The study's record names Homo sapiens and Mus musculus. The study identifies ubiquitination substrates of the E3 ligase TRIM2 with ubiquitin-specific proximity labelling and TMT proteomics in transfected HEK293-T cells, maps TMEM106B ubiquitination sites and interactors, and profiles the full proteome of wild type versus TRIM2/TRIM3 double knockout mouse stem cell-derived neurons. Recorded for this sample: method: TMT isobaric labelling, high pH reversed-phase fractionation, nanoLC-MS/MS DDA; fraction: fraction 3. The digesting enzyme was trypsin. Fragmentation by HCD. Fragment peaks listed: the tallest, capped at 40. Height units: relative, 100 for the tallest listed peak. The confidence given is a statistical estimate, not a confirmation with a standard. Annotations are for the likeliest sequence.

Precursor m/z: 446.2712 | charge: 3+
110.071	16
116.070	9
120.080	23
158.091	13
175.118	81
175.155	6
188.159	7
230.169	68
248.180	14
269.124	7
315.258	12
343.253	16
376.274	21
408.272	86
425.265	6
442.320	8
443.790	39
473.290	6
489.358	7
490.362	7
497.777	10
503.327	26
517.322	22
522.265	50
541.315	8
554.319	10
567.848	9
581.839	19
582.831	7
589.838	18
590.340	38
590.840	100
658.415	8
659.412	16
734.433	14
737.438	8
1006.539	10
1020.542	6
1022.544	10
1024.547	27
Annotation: y1 at 175.12, y4 at 522.27, y6^2+ at 497.78, b1 at 343.25, b3^2+ at 408.27, b4^2+ at 443.79, b5^2+ at 517.32, b6^2+ at 581.84, y1-NH3 at 158.09, a1 at 315.26, int K[TMT6plex]D at 473.29, Imm-F at 120.08, tag ion at 230.17
Leading candidate: [TMT6plex]-IK[TMT6plex]DAFER
How sure: confident
Chemical formula: C55[13C]8H103N13[15N]2O16 | Intensity explained: 51% | Bond coverage: 5 of 6 | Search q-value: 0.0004 | Source protein: 6-phosphogluconate dehydrogenase, decarboxylating (Pgd, Q9DCD0) | Protein positions: 376-382 | Species: Mus musculus | Observed mass: 1335.792 Da